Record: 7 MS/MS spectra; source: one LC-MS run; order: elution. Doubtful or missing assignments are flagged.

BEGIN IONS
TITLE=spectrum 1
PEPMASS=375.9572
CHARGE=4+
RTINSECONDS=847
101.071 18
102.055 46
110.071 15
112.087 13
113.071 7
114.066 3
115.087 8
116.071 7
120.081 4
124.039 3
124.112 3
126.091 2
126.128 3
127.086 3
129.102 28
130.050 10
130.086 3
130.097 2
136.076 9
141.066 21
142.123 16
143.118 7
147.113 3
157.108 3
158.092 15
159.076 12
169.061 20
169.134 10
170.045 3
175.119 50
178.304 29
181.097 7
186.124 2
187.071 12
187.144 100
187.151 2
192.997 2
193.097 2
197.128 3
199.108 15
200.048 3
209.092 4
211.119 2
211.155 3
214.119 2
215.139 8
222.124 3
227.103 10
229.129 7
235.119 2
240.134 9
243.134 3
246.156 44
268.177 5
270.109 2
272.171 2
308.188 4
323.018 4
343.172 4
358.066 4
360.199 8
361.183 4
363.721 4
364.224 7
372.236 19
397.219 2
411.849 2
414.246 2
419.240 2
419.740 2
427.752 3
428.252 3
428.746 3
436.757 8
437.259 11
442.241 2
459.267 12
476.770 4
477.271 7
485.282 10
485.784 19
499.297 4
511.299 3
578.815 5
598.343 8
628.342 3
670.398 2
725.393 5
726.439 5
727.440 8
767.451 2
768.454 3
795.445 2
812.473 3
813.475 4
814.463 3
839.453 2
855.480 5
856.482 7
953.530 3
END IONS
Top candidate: TIEGEPEKRVNAR picked at isotope +2
P(correct): 0.99
Matched intensity: 52%; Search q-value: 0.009
Interpreted peaks:
175.119 y1
246.156 y2
360.199 y3
459.267 y4
308.188 y5++
372.236 y6++
436.757 y7++
485.282 y8++
215.139 b2
157.108 y1-H2O
158.092 y1-NH3
229.129 y2-NH3
343.172 y3-NH3
598.343 y5-NH3
726.439 y6-NH3
363.721 y6-NH3++
855.480 y7-NH3
427.752 y7-H2O++
476.770 y8-NH3++
197.128 b2-H2O
187.144 a2
414.246 EKR internal
511.299 PEKR internal
102.055 imm. E
112.087 imm. R-NH3
364.224 y6-NH3++ isotope
428.252 y7-H2O++ isotope
437.259 y7++ isotope
477.271 y8-NH3++ isotope
485.784 y8++ isotope
727.440 y6-NH3 isotope
856.482 y7-NH3 isotope

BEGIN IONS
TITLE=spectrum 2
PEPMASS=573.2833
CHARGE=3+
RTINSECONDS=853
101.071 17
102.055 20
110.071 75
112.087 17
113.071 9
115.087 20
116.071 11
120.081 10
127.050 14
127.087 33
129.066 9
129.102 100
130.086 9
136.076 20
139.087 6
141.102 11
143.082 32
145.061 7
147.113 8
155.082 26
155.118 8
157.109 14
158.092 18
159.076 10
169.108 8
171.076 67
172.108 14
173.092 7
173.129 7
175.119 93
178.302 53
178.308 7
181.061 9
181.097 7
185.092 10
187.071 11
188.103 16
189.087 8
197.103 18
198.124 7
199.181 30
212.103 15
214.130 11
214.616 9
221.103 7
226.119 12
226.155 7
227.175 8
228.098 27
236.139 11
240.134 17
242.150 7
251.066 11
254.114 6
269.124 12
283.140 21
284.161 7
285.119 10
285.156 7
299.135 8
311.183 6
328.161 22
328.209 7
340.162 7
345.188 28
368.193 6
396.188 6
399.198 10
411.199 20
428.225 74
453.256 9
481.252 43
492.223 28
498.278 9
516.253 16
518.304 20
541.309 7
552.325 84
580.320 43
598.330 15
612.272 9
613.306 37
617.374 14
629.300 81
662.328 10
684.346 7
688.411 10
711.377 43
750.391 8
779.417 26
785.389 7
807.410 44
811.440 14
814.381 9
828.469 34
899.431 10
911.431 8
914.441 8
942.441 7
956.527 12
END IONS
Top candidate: RGPP[Oxidation]GVP[Oxidation]GGPGQP[Oxidation]GNP[Oxidation]GR
P(correct): 0.70
Not ruled out: something unlisted (prob. 0.30)
Interpreted peaks:
175.119 y1
345.188 y3
516.253 y5
629.300 y6
814.381 y8
911.431 y9
214.130 b2
311.183 b3
481.252 b5
580.320 b6
750.391 b8
807.410 b9
157.109 y1-H2O
158.092 y1-NH3
328.161 y3-NH3
612.272 y6-NH3
197.103 b2-NH3
453.256 a5
552.325 a6
779.417 a9
212.103 GGP internal
228.098 P[Oxidation]GG internal
269.124 GGPG internal
283.140 PGQ internal
285.119 P[Oxidation]GN internal
299.135 GQP[Oxidation] internal
340.162 GPGQ internal
396.188 PGQP[Oxidation] internal
101.071 imm. Q
112.087 imm. R-NH3

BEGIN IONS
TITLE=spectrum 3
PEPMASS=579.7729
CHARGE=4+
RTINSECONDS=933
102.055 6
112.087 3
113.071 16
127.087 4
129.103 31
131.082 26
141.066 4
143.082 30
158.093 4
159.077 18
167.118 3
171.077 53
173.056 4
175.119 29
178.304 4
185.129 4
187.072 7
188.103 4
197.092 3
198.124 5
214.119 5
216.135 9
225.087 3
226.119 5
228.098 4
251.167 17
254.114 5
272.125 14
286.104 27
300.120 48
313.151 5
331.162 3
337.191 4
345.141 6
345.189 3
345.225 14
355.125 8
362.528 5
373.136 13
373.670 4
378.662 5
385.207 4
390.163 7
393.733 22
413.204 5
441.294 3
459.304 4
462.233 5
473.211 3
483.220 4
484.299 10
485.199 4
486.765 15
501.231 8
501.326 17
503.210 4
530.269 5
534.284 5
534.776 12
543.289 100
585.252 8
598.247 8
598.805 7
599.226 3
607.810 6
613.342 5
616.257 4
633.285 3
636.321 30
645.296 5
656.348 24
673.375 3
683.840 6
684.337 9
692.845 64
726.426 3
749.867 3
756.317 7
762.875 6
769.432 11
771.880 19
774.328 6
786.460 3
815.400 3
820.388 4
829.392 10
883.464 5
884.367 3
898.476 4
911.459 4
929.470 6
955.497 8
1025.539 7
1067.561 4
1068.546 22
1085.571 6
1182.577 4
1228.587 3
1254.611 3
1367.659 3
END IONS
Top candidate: GTP[Oxidation]GDSKDGTP[Oxidation]GEP[Oxidation]GEIGDRGLR
P(correct): 0.70
Not ruled out: something unlisted (prob. 0.30)
Interpreted peaks:
175.119 y1
345.225 y3
501.326 y4
251.167 y4++
673.375 y6
337.191 y6++
786.460 y7
393.733 y7++
486.765 y9++
1085.571 y10
543.289 y10++
362.528 y10+++
607.810 y11++
636.321 y12++
692.845 y13++
462.233 y13+++
771.880 y15++
829.392 y16++
159.077 b2
272.125 b3
774.328 b8
616.257 b13++
158.093 y1-NH3
484.299 y4-NH3
656.348 y6-NH3
769.432 y7-NH3
898.476 y8-NH3
955.497 y9-NH3
1067.561 y10-H2O
1068.546 y10-NH3
534.284 y10-H2O++
534.776 y10-NH3++
598.805 y11-H2O++
1254.611 y12-NH3
1367.659 y13-NH3
683.840 y13-H2O++
684.337 y13-NH3++
762.875 y15-H2O++
820.388 y16-H2O++
141.066 b2-H2O
254.114 b3-H2O
756.317 b8-H2O
378.662 b8-H2O++
131.082 a2
143.082 P[Oxidation]G-CO internal
171.077 P[Oxidation]G internal
173.056 GD internal
187.072 GE internal
198.124 SK-H2O internal
216.135 SK internal
286.104 P[Oxidation]GD internal
300.120 P[Oxidation]GE internal
313.151 DSK-H2O internal
331.162 DSK internal
373.136 P[Oxidation]GDS internal
413.204 P[Oxidation]GEI internal
501.231 P[Oxidation]GDSK internal
585.252 P[Oxidation]GEIGD internal
102.055 imm. E
112.087 imm. R-NH3

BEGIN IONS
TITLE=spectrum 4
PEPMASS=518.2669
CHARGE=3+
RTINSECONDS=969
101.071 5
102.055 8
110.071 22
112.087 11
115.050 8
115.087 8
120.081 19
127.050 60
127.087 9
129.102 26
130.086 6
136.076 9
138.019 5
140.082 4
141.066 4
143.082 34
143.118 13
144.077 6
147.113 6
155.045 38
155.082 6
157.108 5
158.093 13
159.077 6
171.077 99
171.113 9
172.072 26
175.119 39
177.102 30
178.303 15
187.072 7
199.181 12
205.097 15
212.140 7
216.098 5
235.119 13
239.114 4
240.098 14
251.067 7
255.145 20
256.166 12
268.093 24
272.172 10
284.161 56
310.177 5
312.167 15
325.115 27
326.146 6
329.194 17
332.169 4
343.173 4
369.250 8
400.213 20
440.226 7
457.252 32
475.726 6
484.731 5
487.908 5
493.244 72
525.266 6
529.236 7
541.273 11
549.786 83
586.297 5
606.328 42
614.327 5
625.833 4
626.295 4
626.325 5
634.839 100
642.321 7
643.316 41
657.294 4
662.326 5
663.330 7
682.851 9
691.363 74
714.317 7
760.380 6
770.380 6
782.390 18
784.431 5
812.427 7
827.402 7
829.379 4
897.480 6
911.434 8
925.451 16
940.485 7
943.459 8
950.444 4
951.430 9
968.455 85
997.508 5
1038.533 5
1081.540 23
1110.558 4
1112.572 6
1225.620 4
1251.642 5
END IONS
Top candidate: GNP[Oxidation]GLIGERGEQGPR
P(correct): 0.75
Not ruled out: something unlisted (prob. 0.25)
Interpreted peaks:
175.119 y1
272.172 y2
329.194 y3
457.252 y4
586.297 y5
643.316 y6
400.213 y7++
493.244 y9++
549.786 y10++
606.328 y11++
634.839 y12++
691.363 y13++
172.072 b2
157.108 y1-H2O
158.093 y1-NH3
255.145 y2-NH3
312.167 y3-NH3
440.226 y4-NH3
626.295 y6-NH3
782.390 y7-NH3
911.434 y8-NH3
968.455 y9-NH3
484.731 y9-NH3++
1081.540 y10-NH3
541.273 y10-NH3++
1251.642 y12-NH3
625.833 y12-H2O++
626.325 y12-NH3++
682.851 y13-NH3++
155.045 b2-NH3
268.093 b3-NH3
325.115 b4-NH3
144.077 a2
127.087 GP-CO internal
143.082 P[Oxidation]G-CO internal
143.118 GL-CO internal
155.082 GP internal
159.077 GE-CO internal
171.077 P[Oxidation]G internal
171.113 GL internal
187.072 GE internal
284.161 P[Oxidation]GL internal
343.173 GER internal
101.071 imm. Q
102.055 imm. E
112.087 imm. R-NH3

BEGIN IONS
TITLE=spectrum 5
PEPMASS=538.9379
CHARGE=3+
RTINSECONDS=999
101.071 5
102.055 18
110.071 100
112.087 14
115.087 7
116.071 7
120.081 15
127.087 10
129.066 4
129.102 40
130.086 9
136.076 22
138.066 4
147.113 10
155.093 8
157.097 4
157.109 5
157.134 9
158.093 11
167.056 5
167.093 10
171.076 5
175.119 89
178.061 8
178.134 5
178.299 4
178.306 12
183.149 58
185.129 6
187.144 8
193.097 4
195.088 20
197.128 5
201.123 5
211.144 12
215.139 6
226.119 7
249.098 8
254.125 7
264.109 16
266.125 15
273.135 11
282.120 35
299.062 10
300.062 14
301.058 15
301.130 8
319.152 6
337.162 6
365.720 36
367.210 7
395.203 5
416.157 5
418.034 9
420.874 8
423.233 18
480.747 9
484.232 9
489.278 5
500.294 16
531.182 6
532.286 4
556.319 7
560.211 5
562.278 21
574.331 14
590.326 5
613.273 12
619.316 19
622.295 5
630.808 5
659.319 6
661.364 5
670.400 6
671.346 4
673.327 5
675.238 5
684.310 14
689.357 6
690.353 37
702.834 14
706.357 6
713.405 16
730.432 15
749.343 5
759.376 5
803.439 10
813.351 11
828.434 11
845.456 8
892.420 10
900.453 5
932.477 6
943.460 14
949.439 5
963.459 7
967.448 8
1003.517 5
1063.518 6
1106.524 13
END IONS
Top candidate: PLSGHYDDGGVSVRR
P(correct): 0.99
Matched intensity: 56%; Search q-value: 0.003
Interpreted peaks:
175.119 y1
730.432 y7
365.720 y7++
845.456 y8
423.233 y8++
480.747 y9++
562.278 y10++
630.808 y11++
659.319 y12++
702.834 y13++
759.376 y14++
211.144 b2
157.109 y1-H2O
158.093 y1-NH3
500.294 y4-NH3
713.405 y7-NH3
828.434 y8-NH3
943.460 y9-NH3
1106.524 y10-NH3
622.295 y11-NH3++
183.149 a2
129.102 GV-CO internal
157.097 GV internal
167.093 GH-CO internal
195.088 GH internal
201.123 LS internal
264.109 SGH-H2O internal
273.135 HY-CO internal
282.120 SGH internal
301.130 HY internal
395.203 LSGH internal
416.157 HYD internal
531.182 HYDD internal
110.071 imm. H
112.087 imm. R-NH3
136.076 imm. Y

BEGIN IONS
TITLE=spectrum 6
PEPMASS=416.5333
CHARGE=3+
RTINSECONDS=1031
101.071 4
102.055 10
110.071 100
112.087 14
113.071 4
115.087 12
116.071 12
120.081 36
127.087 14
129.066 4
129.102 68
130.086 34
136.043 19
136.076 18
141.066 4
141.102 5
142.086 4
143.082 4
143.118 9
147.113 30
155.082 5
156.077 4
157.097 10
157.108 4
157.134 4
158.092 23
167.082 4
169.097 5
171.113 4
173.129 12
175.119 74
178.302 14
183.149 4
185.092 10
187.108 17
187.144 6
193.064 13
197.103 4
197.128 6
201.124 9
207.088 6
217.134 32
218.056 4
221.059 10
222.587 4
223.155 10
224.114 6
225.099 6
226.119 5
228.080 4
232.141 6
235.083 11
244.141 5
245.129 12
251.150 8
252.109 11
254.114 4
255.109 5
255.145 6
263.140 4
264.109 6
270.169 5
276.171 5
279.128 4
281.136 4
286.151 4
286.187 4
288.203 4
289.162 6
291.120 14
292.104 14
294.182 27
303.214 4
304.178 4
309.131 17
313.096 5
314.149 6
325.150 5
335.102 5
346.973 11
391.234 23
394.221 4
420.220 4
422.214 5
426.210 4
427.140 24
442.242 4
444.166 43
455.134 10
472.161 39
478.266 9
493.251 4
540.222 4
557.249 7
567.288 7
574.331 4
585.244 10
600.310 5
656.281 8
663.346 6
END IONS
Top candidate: M[Dioxidation]GNHIANSPFK
P(correct): 0.85
Not ruled out: something unlisted (prob. 0.15)
Matched intensity: 45%; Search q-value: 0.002
Interpreted peaks:
147.113 y1
294.182 y2
391.234 y3
478.266 y4
663.346 y6
221.059 b2
335.102 b3
472.161 b4
585.244 b5
656.281 b6
129.102 y1-H2O
130.086 y1-NH3
276.171 y2-H2O
455.134 b4-NH3
136.043 a1
193.064 a2
444.166 a4
557.249 a5
309.131 GNH internal
422.214 GNHI internal
110.071 imm. H
120.081 imm. F

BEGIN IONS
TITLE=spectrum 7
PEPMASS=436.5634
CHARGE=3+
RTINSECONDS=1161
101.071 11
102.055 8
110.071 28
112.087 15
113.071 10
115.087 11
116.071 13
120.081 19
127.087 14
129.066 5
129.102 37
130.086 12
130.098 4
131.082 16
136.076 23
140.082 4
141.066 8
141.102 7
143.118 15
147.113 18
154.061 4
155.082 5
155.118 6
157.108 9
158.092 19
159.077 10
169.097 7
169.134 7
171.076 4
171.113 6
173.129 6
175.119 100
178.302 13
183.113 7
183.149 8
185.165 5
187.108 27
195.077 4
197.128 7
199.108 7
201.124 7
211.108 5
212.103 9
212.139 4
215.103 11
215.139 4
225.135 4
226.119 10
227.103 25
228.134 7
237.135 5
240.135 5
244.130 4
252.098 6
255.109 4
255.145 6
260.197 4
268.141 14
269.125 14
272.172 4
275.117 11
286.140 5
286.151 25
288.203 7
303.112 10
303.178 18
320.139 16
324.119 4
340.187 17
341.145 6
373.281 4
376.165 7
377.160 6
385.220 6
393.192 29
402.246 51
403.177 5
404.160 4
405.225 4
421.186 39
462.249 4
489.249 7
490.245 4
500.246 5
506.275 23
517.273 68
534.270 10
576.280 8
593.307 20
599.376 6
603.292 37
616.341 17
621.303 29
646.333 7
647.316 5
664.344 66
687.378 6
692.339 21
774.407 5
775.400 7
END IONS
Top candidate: RM[Dioxidation]TLSAVDVQR
P(correct): 0.90
Matched intensity: 51%; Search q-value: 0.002
Interpreted peaks:
175.119 y1
303.178 y2
402.246 y3
517.273 y4
616.341 y5
687.378 y6
774.407 y7
320.139 b2
421.186 b3
534.270 b4
621.303 b5
692.339 b6
157.108 y1-H2O
158.092 y1-NH3
286.151 y2-NH3
385.220 y3-NH3
500.246 y4-NH3
303.112 b2-NH3
403.177 b3-H2O
404.160 b3-NH3
603.292 b5-H2O
393.192 a3
506.275 a4
593.307 a5
664.344 a6
286.140 AVD internal
101.071 imm. Q
112.087 imm. R-NH3

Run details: The sample derives from Scylla paramamosain. Digestion was done with trypsin. The instrument in this experiment was Orbitrap Fusion Lumos; ions were fragmented by HCD.